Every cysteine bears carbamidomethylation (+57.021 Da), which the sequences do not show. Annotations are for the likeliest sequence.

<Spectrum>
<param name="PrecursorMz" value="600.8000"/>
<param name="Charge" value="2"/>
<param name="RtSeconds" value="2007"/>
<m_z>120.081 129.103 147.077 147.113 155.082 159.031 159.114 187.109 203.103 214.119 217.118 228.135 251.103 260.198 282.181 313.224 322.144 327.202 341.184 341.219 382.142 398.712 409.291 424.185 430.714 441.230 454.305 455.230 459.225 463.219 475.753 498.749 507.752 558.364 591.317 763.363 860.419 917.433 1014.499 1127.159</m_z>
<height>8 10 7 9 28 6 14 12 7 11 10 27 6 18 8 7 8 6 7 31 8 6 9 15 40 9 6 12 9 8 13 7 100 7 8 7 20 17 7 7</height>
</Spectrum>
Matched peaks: 507.752 is y10(2+), 430.714 is y8(2+), 155.082 is internal PG, 860.419 is y8, 917.433 is y9, 424.185 is internal PGPGD, 159.114 is a2, 475.753 is y10-CH4SO(2+), 187.109 is b2, 459.225 is y9(2+), 591.317 is y5, 463.219 is y4, 1014.499 is y10, 498.749 is y10-H2O(2+), 763.363 is y7, 341.184 is b4, 398.712 is y8-CH4SO(2+)
First choice: VSPGPGDKPM(+15.99)IS
Probability correct: 0.99
Modifications: oxidation on M10 | From protein: Uncharacterized protein (AXG93_3506s1130, A0A176VKF2) | Position in protein: 97-108 | Organism: Marchantia polymorpha | Observed mass: 1199.585 Da | Termini: one end was not made by the enzyme

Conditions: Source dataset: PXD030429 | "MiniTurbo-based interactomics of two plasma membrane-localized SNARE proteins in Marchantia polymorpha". Sample from Marchantia polymorpha. Protease: trypsin. Setup: Q Exactive, HCD.